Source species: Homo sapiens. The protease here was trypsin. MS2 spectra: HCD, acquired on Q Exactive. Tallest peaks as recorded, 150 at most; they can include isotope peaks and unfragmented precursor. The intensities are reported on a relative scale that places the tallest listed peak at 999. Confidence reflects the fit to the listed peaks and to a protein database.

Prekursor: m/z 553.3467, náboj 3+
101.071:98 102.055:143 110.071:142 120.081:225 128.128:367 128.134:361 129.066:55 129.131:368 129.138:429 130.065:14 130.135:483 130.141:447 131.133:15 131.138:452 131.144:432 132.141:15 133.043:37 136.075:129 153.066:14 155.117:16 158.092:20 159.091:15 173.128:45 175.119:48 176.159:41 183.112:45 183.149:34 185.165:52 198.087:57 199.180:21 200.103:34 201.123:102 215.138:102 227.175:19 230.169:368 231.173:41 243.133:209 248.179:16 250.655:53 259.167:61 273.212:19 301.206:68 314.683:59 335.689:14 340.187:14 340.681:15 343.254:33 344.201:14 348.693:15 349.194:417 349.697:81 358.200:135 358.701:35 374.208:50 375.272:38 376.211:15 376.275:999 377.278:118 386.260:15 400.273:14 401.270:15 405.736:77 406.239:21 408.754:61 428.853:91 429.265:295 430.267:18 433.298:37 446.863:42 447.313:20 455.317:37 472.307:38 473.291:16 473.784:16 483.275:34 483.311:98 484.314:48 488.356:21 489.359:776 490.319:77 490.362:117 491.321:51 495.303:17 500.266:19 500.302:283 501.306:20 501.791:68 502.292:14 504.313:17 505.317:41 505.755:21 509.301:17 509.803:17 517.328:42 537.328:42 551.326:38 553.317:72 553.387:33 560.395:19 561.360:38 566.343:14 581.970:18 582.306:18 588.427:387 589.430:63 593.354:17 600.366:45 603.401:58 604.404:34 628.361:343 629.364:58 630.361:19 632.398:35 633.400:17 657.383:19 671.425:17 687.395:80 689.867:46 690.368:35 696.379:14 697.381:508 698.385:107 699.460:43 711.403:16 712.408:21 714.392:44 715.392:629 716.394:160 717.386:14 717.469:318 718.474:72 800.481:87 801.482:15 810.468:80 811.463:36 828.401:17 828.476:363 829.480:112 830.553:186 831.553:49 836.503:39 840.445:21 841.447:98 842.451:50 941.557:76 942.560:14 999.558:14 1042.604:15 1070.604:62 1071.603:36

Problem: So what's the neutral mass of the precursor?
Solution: In daltons, 1657.018, from (m/z − 1.00728) × 3.

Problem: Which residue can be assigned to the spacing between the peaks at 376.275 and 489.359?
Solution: Gap 113.084: leucine or isoleucine (L/I), residue mass 113.084.

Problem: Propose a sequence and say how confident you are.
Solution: [TMT6plex]-AQAQSILEVLK[TMT6plex]
Match probability: 99%

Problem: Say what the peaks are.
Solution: 376.275 y1, 489.359 y2, 715.392 b5, 697.381 b5-H2O, 130.135 reporter ion, 131.138 reporter ion, 130.141 reporter ion, 131.144 reporter ion, 129.138 reporter ion, 588.427 y3, 230.169 tag ion, 129.131 reporter ion, 128.128 reporter ion, 828.476 b6, 128.134 reporter ion, 628.361 b4, 717.469 y4, 429.265 b2, 500.302 b3, 243.133 internal-LE, 830.553 y5, 716.394 b5 M+1, 102.055 immonium E, 377.278 y1 M+1, 490.362 y2 M+1, 829.480 b6 M+1, 698.385 b5-H2O M+1, 201.123 internal-SI, 215.138 internal-LE-CO, 101.071 immonium Q, 800.481 a6, 810.468 b6-H2O, 687.395 a5, 941.557 b7, 718.474 y4 M+1, 301.206 b1, 589.430 y3 M+1, 1070.604 b8, 629.364 b4 M+1, 831.553 y5 M+1, 173.128 internal-SI-CO, 183.112 internal-SI-H2O, 600.366 a4, 699.460 y4-H2O, 231.173 tag ion M+1, 472.307 a3, 1071.603 b8 M+1, 483.275 b3-NH3, 200.103 internal-QA, 199.180 internal-IL-CO, 501.306 b3 M+1, 227.175 internal-IL, 630.361 b4 M+2, 273.212 a1, 430.267 b2 M+1, 1042.604 a8, 401.270 a2, 131.133 reporter ion, 132.141 reporter ion M+1, 801.482 a6 M+1, 942.560 b7 M+1

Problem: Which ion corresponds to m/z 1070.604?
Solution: Identity of m/z 1070.604: b8 - the first 8 residues (AQAQSILE), charge 1+.

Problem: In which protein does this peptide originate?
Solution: Zinc finger ZZ-type and EF-hand domain-containing protein 1 (ZZEF1, O43149), residues 1583 to 1593.